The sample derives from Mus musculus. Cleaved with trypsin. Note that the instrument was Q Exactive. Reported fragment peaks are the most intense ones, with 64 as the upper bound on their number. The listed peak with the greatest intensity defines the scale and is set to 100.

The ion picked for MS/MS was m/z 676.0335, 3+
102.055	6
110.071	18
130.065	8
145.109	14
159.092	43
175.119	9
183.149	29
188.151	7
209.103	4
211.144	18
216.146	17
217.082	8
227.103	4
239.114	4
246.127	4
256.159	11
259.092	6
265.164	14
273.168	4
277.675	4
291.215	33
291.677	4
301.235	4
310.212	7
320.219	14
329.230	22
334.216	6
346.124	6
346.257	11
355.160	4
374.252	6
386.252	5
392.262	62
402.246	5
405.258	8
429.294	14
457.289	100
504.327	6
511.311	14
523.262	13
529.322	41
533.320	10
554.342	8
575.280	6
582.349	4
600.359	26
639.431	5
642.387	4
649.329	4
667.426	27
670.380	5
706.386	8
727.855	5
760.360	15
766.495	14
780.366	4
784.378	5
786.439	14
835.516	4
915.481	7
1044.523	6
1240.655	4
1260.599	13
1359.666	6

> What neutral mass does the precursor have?
2025.079 Da, found by subtracting 1.00728 from the m/z and multiplying the difference by 3.

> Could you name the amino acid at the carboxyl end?
Lysine (K).

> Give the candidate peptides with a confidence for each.
- [iTRAQ4plex]-ALQPIVSEEEWAHTK[iTRAQ4plex] (prob. 99%)

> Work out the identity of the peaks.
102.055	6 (immonium E)
110.071	18 (immonium H)
130.065	8 (unknown)
145.109	14 (tag ion)
159.092	43 (immonium W)
175.119	9 (unknown)
183.149	29 (int. PI-CO)
188.151	7 (a1+)
209.103	4 (int. AH)
211.144	18 (int. PI)
216.146	17 (b1+)
217.082	8 (int. SE)
227.103	4 (unknown)
239.114	4 (int. HT)
246.127	4 (unknown)
256.159	11 (y3-H2O++)
259.092	6 (int. EE)
265.164	14 (y3++)
273.168	4 (unknown)
277.675	4 (unknown)
291.215	33 (y1+)
291.677	4 (y4-H2O++)
301.235	4 (a2+)
310.212	7 (int. PIV)
320.219	14 (unknown)
329.230	22 (b2+)
334.216	6 (unknown)
346.124	6 (int. SEE)
346.257	11 (unknown)
355.160	4 (unknown)
374.252	6 (y2-H2O+)
386.252	5 (unknown)
392.262	62 (y2+)
402.246	5 (unknown)
405.258	8 (unknown)
429.294	14 (a3+)
457.289	100 (b3+)
504.327	6 (unknown)
511.311	14 (y3-H2O+)
523.262	13 (unknown)
529.322	41 (y3+)
533.320	10 (unknown)
554.342	8 (b4+)
575.280	6 (unknown)
582.349	4 (y4-H2O+)
600.359	26 (y4+)
639.431	5 (a5+)
642.387	4 (unknown)
649.329	4 (unknown)
667.426	27 (b5+)
670.380	5 (unknown)
706.386	8 (unknown)
727.855	5 (unknown)
760.360	15 (unknown)
766.495	14 (b6+)
780.366	4 (unknown)
784.378	5 (unknown)
786.439	14 (y5+)
835.516	4 (b7-H2O+)
915.481	7 (y6+)
1044.523	6 (y7+)
1240.655	4 (b10+)
1260.599	13 (y9+)
1359.666	6 (y10+)

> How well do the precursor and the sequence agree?
m/z calculated: 676.0331. Resulting error: +0.6 ppm.

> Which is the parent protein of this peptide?
Carnitine O-acetyltransferase (Crat, P47934), residues 53 to 67.